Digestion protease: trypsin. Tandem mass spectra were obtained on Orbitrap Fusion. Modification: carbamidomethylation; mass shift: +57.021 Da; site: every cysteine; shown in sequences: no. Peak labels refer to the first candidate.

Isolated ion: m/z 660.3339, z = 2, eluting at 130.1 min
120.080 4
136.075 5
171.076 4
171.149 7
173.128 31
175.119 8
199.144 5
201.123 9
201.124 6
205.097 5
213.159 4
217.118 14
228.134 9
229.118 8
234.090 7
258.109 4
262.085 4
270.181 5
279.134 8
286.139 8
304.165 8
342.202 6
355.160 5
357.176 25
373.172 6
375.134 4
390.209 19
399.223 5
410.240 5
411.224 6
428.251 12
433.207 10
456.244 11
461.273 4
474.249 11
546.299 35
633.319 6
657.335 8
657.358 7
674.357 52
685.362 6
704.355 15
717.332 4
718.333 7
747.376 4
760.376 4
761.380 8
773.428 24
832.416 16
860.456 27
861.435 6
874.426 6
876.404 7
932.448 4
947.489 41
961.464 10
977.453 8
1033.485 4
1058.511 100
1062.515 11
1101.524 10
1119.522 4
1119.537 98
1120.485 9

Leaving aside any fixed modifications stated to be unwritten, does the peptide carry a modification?
No, there is none to report.

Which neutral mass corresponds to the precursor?
Take the m/z, subtract 1.00728, multiply what remains by 2, and you get 1318.653 Da.

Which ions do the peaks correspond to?
173.128: a2 | 175.119: y1 | 201.124: b2 | 228.134: int. VQ | 286.139: int. LGD | 355.160: b4-H2O | 373.172: b4 | 390.209: y4 | 474.249: y10²⁺ | 546.299: y6 | 657.335: y7-NH3 | 674.357: y7 | 773.428: y8 | 860.456: y9 | 947.489: y10 | 1058.511: b12 | 1062.515: y11 | 1101.524: y12-H2O | 1119.537: y12

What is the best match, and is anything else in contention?
#1 SLGDSSVQGVGASR 99%

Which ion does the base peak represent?
m/z 1058.511 is b12: the first 12 residues (SLGDSSVQGVGA), charge 1+.